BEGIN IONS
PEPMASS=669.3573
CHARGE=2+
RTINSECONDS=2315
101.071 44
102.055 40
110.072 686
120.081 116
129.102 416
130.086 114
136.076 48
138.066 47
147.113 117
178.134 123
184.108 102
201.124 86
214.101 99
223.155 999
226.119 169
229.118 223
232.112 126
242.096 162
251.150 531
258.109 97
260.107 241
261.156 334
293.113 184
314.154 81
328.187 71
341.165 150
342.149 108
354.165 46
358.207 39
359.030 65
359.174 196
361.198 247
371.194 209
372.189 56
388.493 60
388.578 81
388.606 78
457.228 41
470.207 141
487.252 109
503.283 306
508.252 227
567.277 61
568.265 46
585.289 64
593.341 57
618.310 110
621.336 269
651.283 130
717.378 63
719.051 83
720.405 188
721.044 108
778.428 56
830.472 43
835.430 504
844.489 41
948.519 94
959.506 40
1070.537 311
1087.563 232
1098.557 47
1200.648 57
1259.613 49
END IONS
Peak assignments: 101.071 imm. Q, 102.055 imm. E, 110.072 imm. H, 129.102 y_1-H2O, 130.086 y_1-NH3, 147.113 y_1, 201.124 int. DL-CO, 223.155 a_2, 229.118 int. DL, 251.150 b_2, 258.109 int. QE, 261.156 y_2, 328.187 int. IVD, 361.198 b_3-H2O, 371.194 int. IQE, 372.189 y_3-H2O, 457.228 int. EIVD, 503.283 y_4, 508.252 b_4, 593.341 a_5, 618.310 y_5, 621.336 b_5, 717.378 y_6, 720.405 b_6, 835.430 b_7, 948.519 b_8, 959.506 y_8, 1070.537 y_9-NH3, 1087.563 y_9, 1200.648 y_10
Call: HIQEIVDLENK
How sure: very high
Modified residues: none | Theoretical neutral mass: 1336.6987 Da | Mass error: +1.0 ppm | Share of listed intensity explained: 67%

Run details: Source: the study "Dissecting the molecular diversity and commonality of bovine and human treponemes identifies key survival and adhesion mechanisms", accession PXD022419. Sample details: organism: Treponema phagedenis; material: cell pellet. Proteolysis: trypsin. Instrument = Q Exactive.